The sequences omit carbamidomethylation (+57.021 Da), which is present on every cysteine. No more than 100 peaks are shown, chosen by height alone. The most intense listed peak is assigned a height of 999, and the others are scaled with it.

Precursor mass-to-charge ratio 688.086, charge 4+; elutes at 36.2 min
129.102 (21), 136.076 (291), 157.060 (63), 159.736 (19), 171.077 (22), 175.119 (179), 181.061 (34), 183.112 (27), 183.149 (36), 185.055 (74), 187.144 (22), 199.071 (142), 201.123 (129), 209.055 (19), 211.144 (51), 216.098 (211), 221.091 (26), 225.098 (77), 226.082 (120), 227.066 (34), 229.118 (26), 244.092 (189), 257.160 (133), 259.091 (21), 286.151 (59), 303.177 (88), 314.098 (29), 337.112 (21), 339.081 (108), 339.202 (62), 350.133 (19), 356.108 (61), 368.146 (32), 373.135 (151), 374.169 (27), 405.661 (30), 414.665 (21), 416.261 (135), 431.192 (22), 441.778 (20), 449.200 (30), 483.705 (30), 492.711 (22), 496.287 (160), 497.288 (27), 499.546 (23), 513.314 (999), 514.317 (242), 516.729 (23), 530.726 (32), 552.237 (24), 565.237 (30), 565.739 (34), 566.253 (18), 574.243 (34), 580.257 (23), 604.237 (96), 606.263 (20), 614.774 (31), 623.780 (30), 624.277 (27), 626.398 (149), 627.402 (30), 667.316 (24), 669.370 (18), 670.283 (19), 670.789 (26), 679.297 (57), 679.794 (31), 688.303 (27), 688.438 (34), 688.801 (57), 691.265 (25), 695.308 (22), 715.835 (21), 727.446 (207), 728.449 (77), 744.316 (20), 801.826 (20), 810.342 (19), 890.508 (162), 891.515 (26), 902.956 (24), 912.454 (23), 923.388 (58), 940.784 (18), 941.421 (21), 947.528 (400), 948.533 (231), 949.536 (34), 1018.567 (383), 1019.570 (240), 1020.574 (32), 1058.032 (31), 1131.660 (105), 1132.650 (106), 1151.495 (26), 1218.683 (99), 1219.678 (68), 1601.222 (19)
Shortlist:
  NEEVYGVHSTYDHSLAGYTLPLQR (firm)
Calculated mass: 2748.3144 Da
Measured neutral mass: 2748.315 Da
Peak identities: 136.076 = immonium Y | 175.119 = y1 | 183.112 = int(SL-H2O) | 183.149 = int(LP-CO) | 201.123 = int(SL) | 211.144 = int(LP) | 216.098 = a2 | 221.091 = int(YG) | 225.098 = int(HS) | 226.082 = b2-H2O | 227.066 = b2-NH3 | 229.118 = int(EV) | 244.092 = b2 | 257.160 = y4++ | 259.091 = int(EE) | 286.151 = y2-NH3 | 303.177 = y2 | 339.202 = int(PLQ) | 356.108 = b3-NH3 | 373.135 = b3 | 416.261 = y3 | 449.200 = int(EVYG) | 496.287 = y4-NH3 | 497.288 = y4-NH3 isotope | 513.314 = y4 | 514.317 = y4 isotope | 626.398 = y5 | 627.402 = y5 isotope | 669.370 = y12-H2O++ | 727.446 = y6 | 728.449 = y6 isotope | 890.508 = y7 | 891.515 = y7 isotope | 947.528 = y8 | 948.533 = y8 isotope | 949.536 = y8 2nd isotope | 1018.567 = y9 | 1019.570 = y9 isotope | 1020.574 = y9 2nd isotope | 1058.032 = y19++ | 1131.660 = y10 | 1218.683 = y11 | 1219.678 = y11 isotope

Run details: Proteins were digested with trypsin. Instrument for these spectra: Orbitrap Fusion.